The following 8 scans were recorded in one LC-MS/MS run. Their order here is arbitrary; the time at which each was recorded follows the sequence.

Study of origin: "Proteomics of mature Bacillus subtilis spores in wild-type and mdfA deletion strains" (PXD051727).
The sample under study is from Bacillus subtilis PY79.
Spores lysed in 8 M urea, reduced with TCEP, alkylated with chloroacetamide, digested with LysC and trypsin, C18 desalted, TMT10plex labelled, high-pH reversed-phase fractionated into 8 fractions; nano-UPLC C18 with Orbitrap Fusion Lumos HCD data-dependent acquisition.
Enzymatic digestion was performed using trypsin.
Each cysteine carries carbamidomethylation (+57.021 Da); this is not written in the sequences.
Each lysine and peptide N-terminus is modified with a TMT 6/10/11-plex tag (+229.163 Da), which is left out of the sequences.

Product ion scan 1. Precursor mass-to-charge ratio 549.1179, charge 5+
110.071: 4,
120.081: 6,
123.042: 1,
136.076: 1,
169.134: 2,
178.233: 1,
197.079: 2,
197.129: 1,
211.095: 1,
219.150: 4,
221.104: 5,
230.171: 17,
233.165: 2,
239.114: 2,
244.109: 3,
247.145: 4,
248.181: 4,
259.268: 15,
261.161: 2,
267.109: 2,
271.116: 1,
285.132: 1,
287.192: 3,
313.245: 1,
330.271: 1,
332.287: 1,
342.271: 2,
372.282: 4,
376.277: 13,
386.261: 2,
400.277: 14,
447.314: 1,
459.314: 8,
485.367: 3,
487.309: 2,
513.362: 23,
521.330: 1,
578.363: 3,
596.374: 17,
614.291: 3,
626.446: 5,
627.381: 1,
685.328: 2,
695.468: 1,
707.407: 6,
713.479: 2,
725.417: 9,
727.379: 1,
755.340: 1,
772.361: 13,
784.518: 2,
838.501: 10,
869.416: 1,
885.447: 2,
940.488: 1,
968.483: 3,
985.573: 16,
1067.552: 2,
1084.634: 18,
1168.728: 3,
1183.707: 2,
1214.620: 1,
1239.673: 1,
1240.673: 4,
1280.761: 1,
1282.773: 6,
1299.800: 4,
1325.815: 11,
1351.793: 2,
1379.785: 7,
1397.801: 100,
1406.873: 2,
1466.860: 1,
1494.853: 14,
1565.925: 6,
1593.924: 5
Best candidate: GLLISAIRDNDPVVFLEHM[+15.9949]K
Conf.: fairly confident, 90%
Ion assignments:
| m/z | ion |
|---|---|
| 376.277 | y1+ +K |
| 287.192 | b1+ +G |
| 400.277 | b2+ +L |
| 513.362 | b3+ +L |
| 626.446 | b4+ +I |
| 713.479 | b5+ +S |
| 784.518 | b6+ +A |
| 1168.728 | b9+ +IRD |
| 1282.773 | b10+ +N |
| 1397.801 | b11+ +D |
| 1494.853 | b12+ +P |
| 1593.924 | b13+ +V |
| 459.314 | y2-CH4SO+ |
| 596.374 | y3-CH4SO+ |
| 725.417 | y4-CH4SO+ |
| 838.501 | y5-CH4SO+ |
| 985.573 | y6-CH4SO+ |
| 1084.634 | y7-CH4SO+ |
| 1183.707 | y8-CH4SO+ |
| 1280.761 | y9-CH4SO+ |
| 695.468 | b5-H2O+ |
| 1379.785 | b11-H2O+ |
| 372.282 | a2+ |
| 485.367 | a3+ |
| 1466.860 | a12+ |
| 1565.925 | a13+ |
| 169.134 | PV-CO internal |
| 197.129 | PV internal |
| 219.150 | VF-CO internal |
| 233.165 | FL-CO internal |
| 239.114 | EH-CO internal |
| 247.145 | VF internal |
| 261.161 | FL internal |
| 267.109 | EH internal |
| 110.071 | Imm-H |
| 120.081 | Imm-F |
| 230.171 | whole tag |
Recorded at 86.4 min

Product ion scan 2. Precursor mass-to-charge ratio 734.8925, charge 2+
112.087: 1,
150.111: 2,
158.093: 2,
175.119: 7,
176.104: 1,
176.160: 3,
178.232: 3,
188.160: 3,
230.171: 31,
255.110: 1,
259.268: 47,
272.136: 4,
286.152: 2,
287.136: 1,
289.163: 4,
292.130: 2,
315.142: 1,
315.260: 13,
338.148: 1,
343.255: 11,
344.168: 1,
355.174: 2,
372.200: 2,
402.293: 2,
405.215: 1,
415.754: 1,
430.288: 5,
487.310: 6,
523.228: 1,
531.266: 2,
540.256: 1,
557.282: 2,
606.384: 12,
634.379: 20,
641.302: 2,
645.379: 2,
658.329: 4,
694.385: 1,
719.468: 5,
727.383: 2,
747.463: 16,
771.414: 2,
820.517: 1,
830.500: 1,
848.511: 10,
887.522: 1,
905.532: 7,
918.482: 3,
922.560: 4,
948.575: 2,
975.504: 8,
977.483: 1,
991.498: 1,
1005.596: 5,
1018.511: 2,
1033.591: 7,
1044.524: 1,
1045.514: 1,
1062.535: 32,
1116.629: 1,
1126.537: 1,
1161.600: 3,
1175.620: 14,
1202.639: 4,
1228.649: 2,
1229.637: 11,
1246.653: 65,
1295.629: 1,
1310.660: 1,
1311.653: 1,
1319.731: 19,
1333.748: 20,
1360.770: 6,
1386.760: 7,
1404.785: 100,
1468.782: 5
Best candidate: ISGFITGQM[+15.9949]NR
Conf.: confident, 99%
Ion assignments:
| m/z | ion |
|---|---|
| 175.119 | y1+ +R |
| 289.163 | y2+ +N |
| 1126.537 | y10+ |
| 343.255 | b1+ +I |
| 430.288 | b2+ +S |
| 487.310 | b3+ +G |
| 634.379 | b4+ +F |
| 747.463 | b5+ +I |
| 848.511 | b6+ +T |
| 905.532 | b7+ +G |
| 1033.591 | b8+ +Q |
| 158.093 | y1-NH3+ |
| 272.136 | y2-NH3+ |
| 372.200 | y3-CH4SO+ |
| 557.282 | y5-CH4SO+ |
| 658.329 | y6-CH4SO+ |
| 771.414 | y7-CH4SO+ |
| 918.482 | y8-CH4SO+ |
| 975.504 | y9-CH4SO+ |
| 1062.535 | y10-CH4SO+ |
| 830.500 | b6-H2O+ |
| 887.522 | b7-H2O+ |
| 1116.629 | b9-CH4SO+ |
| 315.260 | a1+ |
| 402.293 | a2+ |
| 606.384 | a4+ |
| 719.468 | a5+ |
| 820.517 | a6+ |
| 1005.596 | a8+ |
| 1468.782 | parent+ |
| 287.136 | TGQ internal |
| 292.130 | SGF internal |
| 405.215 | SGFI internal |
| 112.087 | Imm-R-NH3 |
| 230.171 | whole tag |
Recorded at 55.1 min

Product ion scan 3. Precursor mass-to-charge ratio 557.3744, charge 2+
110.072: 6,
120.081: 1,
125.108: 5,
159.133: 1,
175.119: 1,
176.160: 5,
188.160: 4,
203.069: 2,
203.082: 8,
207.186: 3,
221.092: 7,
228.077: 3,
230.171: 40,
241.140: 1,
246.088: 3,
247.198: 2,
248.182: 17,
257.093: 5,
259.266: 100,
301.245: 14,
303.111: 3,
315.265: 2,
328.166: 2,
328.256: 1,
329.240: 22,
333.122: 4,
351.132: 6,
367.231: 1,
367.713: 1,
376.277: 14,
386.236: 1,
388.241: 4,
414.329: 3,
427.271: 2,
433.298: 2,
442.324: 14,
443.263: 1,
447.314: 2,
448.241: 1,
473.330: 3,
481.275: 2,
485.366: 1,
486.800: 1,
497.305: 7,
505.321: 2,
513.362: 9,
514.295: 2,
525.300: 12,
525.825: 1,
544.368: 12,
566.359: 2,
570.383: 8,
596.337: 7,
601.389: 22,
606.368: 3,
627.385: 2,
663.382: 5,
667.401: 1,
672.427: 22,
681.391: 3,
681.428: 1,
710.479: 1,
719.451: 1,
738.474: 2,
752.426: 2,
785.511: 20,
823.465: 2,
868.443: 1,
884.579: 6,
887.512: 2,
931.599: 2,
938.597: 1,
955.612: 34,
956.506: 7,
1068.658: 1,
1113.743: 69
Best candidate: VIAGPAK
Conf.: confident, 99%
Ion assignments:
| m/z | ion |
|---|---|
| 376.277 | y1+ +K |
| 447.314 | y2+ +A |
| 544.368 | y3+ +P |
| 601.389 | y4+ +G |
| 672.427 | y5+ +A |
| 785.511 | y6+ +I |
| 329.240 | b1+ +V |
| 442.324 | b2+ +I |
| 513.362 | b3+ +A |
| 570.383 | b4+ +G |
| 738.474 | b6+ +PA |
| 301.245 | a1+ |
| 414.329 | a2+ |
| 485.366 | a3+ |
| 710.479 | a6+ |
| 1113.743 | parent+ |
| 230.171 | whole tag |
Recorded at 39.9 min

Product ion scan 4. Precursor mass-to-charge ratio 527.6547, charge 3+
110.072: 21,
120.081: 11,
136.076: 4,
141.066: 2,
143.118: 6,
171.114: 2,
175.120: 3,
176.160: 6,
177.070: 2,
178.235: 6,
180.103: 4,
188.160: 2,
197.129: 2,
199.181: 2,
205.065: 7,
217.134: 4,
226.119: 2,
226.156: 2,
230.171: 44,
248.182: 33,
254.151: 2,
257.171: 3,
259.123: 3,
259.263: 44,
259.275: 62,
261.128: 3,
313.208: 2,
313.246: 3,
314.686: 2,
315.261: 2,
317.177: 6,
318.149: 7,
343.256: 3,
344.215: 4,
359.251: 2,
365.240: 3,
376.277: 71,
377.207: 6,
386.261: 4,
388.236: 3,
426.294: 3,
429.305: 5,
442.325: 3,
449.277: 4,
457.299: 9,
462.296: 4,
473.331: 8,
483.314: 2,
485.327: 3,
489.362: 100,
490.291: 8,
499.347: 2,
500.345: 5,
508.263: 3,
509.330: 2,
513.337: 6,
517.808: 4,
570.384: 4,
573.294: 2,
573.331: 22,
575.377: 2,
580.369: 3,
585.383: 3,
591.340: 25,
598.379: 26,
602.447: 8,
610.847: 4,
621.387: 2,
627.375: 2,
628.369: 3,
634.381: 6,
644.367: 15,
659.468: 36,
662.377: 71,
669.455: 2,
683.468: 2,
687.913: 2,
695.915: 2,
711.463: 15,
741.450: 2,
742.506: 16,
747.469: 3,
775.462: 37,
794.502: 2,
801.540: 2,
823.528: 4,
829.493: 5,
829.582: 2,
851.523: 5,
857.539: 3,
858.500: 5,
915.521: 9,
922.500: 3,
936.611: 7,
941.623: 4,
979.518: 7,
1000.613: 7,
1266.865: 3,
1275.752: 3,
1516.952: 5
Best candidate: M[+15.9949]ITAIM[+15.9949]GILK
Conf.: confident, 99%
Ion assignments:
| m/z | ion |
|---|---|
| 376.277 | y1+ +K |
| 489.362 | y2+ +L |
| 602.447 | y3+ +I |
| 659.468 | y4+ +G |
| 377.207 | b1+ +M[+15.9949] |
| 490.291 | b2+ +I |
| 591.340 | b3+ +T |
| 662.377 | b4+ +A |
| 775.462 | b5+ +I |
| 922.500 | b6+ +M[+15.9949] |
| 979.518 | b7+ +G |
| 359.251 | y1-NH3+ |
| 742.506 | y5-CH4SO+ |
| 426.294 | b2-CH4SO+ |
| 573.331 | b3-H2O+ |
| 598.379 | b4-CH4SO+ |
| 644.367 | b4-H2O+ |
| 711.463 | b5-CH4SO+ |
| 858.500 | b6-CH4SO+ |
| 915.521 | b7-CH4SO+ |
| 462.296 | a2+ |
| 634.381 | a4+ |
| 747.469 | a5+ |
| 143.118 | GI-CO internal |
| 171.114 | GI internal |
| 177.070 | M[+15.9949]G-CO internal |
| 205.065 | M[+15.9949]G internal |
| 261.128 | IM[+15.9949] internal |
| 318.149 | IM[+15.9949]G internal |
| 230.171 | whole tag |
Recorded at 75.3 min

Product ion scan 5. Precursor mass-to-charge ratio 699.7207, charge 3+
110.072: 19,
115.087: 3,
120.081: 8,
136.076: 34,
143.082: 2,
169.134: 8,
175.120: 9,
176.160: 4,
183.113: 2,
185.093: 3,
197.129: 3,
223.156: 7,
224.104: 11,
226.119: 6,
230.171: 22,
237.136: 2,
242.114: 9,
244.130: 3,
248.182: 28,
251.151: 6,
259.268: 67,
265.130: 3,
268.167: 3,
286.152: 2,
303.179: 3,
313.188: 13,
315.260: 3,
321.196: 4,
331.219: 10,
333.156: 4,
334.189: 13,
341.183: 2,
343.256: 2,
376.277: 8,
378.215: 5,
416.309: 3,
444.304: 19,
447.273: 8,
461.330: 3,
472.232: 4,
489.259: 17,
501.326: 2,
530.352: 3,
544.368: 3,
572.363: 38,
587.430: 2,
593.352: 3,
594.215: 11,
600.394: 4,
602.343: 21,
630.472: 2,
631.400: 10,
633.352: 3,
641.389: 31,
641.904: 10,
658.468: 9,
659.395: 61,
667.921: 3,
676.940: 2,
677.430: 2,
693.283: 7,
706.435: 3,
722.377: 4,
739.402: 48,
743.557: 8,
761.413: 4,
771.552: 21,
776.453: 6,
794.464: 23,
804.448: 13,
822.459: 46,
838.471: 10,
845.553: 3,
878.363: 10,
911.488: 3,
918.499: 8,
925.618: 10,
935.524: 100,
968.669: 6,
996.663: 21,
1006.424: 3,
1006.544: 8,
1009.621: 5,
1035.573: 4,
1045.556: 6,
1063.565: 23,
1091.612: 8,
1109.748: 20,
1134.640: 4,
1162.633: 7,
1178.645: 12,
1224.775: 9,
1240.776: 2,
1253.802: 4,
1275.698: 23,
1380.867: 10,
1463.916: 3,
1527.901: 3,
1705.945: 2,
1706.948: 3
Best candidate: TIQSYPSGVPVHIWQR
Conf.: confident, 99%
Ion assignments:
| m/z | ion |
|---|---|
| 175.120 | y1+ +R |
| 303.179 | y2+ +Q |
| 489.259 | y3+ +W |
| 602.343 | y4+ +I |
| 739.402 | y5+ +H |
| 838.471 | y6+ +V |
| 935.524 | y7+ +P |
| 1091.612 | y9+ +GV |
| 1178.645 | y10+ +S |
| 1275.698 | y11+ +P |
| 331.219 | b1+ +T |
| 444.304 | b2+ +I |
| 572.363 | b3+ +Q |
| 659.395 | b4+ +S |
| 822.459 | b5+ +Y |
| 1006.544 | b7+ +PS |
| 1063.565 | b8+ +G |
| 1162.633 | b9+ +V |
| 286.152 | y2-NH3+ |
| 472.232 | y3-NH3+ |
| 722.377 | y5-NH3+ |
| 918.499 | y7-NH3+ |
| 641.389 | b4-H2O+ |
| 804.448 | b5-H2O+ |
| 1045.556 | b8-H2O+ |
| 416.309 | a2+ |
| 544.368 | a3+ |
| 631.400 | a4+ |
| 794.464 | a5+ |
| 1035.573 | a8+ |
| 1134.640 | a9+ |
| 169.134 | VP-CO internal |
| 185.093 | PS internal |
| 197.129 | VP internal |
| 223.156 | HI-CO internal |
| 224.104 | PSG-H2O internal |
| 226.119 | SGV-H2O internal |
| 237.136 | VH internal |
| 242.114 | PSG internal |
| 244.130 | SGV internal |
| 251.151 | HI internal |
| 334.189 | PVH internal |
| 341.183 | PSGV internal |
| 447.273 | PVHI internal |
| 633.352 | PVHIW internal |
| 761.413 | PVHIWQ internal |
| 110.072 | Imm-H |
| 136.076 | Imm-Y |
| 230.171 | whole tag |
Recorded at 64.5 min

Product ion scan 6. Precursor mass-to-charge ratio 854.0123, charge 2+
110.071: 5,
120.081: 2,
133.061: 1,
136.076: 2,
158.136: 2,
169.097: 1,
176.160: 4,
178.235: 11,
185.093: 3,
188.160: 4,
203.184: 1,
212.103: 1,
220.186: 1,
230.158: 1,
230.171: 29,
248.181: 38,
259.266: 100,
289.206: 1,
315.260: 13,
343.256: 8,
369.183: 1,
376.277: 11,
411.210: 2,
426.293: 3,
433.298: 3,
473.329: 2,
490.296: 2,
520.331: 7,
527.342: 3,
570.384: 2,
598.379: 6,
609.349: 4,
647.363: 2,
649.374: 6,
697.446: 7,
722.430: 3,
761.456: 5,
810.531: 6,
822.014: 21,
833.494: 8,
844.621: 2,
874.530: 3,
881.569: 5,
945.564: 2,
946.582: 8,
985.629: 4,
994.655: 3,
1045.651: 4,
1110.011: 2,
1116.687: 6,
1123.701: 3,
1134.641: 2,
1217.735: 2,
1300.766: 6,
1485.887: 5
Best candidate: IM[+15.9949]TAVLAIESGK
Conf.: confident, 99%
Ion assignments:
| m/z | ion |
|---|---|
| 376.277 | y1+ +K |
| 433.298 | y2+ +G |
| 520.331 | y3+ +S |
| 649.374 | y4+ +E |
| 833.494 | y6+ +AI |
| 946.582 | y7+ +L |
| 1045.651 | y8+ +V |
| 1116.687 | y9+ +A |
| 1217.735 | y10+ +T |
| 343.256 | b1+ +I |
| 490.296 | b2+ +M[+15.9949] |
| 874.530 | b6+ |
| 945.564 | b7+ +A |
| 1300.766 | y11-CH4SO+ |
| 426.293 | b2-CH4SO+ |
| 527.342 | b3-CH4SO+ |
| 598.379 | b4-CH4SO+ |
| 697.446 | b5-CH4SO+ |
| 810.531 | b6-CH4SO+ |
| 881.569 | b7-CH4SO+ |
| 994.655 | b8-CH4SO+ |
| 1123.701 | b9-CH4SO+ |
| 315.260 | a1+ |
| 822.014 | parent-CH4SO++ |
| 230.171 | whole tag |
Recorded at 77.8 min

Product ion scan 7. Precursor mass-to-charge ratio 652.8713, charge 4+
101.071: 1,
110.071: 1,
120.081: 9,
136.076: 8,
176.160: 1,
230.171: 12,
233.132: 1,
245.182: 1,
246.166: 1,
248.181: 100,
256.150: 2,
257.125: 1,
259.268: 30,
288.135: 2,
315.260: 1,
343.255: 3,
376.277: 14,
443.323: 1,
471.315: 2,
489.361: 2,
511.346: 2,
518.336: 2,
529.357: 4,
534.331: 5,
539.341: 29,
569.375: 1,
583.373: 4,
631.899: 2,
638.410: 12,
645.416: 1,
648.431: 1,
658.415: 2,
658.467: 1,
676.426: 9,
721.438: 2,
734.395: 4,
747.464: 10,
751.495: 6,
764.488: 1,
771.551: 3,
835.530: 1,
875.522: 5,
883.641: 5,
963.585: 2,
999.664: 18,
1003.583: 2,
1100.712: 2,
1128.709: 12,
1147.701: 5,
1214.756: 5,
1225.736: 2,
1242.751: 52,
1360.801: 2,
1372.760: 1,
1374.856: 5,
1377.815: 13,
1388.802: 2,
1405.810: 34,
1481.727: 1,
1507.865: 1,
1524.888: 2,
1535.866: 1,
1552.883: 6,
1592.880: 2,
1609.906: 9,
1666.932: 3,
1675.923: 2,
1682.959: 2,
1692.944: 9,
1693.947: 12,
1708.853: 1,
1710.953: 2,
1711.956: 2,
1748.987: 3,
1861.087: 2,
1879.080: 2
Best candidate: KALLDENYFGTM[+15.9949]LVYK
Conf.: confident, 99%
Ion assignments:
| m/z | ion |
|---|---|
| 376.277 | y1+ +K |
| 539.341 | y2+ +Y |
| 638.410 | y3+ +V |
| 751.495 | y4+ +L |
| 658.467 | b2+ +KA |
| 771.551 | b3+ +L |
| 999.664 | b5+ +LD |
| 1128.709 | b6+ +E |
| 1242.751 | b7+ +N |
| 1405.810 | b8+ +Y |
| 1552.883 | b9+ +F |
| 1609.906 | b10+ +G |
| 1710.953 | b11+ +T |
| 1535.866 | b9-NH3+ |
| 1592.880 | b10-NH3+ |
| 1692.944 | b11-H2O+ |
| 1100.712 | a6+ |
| 1214.756 | a7+ |
| 1377.815 | a8+ |
| 1524.888 | a9+ |
| 1682.959 | a11+ |
| 120.081 | Imm-F |
| 136.076 | Imm-Y |
| 230.171 | whole tag |
| 1693.947 | b11-H2O+ isotope |
| 1711.956 | b11+ isotope |
Recorded at 82.2 min

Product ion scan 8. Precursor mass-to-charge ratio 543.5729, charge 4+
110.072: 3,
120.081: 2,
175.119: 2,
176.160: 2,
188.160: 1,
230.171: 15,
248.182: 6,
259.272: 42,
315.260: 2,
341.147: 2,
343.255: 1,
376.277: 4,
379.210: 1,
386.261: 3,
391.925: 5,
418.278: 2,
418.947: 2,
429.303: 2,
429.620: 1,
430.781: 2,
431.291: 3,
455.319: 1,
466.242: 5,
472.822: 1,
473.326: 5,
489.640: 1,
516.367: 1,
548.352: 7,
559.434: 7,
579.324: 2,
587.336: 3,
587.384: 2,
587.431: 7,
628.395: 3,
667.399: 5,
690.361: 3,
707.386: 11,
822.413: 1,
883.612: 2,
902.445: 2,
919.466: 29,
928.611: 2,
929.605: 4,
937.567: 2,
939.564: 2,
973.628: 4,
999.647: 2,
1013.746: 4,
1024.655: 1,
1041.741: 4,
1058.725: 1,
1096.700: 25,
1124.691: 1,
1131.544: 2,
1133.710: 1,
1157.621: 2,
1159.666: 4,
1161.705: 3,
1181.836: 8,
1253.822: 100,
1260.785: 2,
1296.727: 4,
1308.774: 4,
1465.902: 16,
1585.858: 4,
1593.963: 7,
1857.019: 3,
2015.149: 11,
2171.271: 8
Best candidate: KPKPDPNQLSFGR
Conf.: fairly confident, 90%
Ion assignments:
| m/z | ion |
|---|---|
| 175.119 | y1+ +R |
| 379.210 | y3+ +FG |
| 466.242 | y4+ +S |
| 579.324 | y5+ +L |
| 707.386 | y6+ +Q |
| 587.431 | b1+ +K |
| 1041.741 | b3+ +PK |
| 1253.822 | b5+ +PD |
| 690.361 | y6-NH3+ |
| 559.434 | a1+ |
| 1013.746 | a3+ |
| 667.399 | PKPD internal |
| 120.081 | Imm-F |
| 230.171 | whole tag |
Recorded at 46.8 min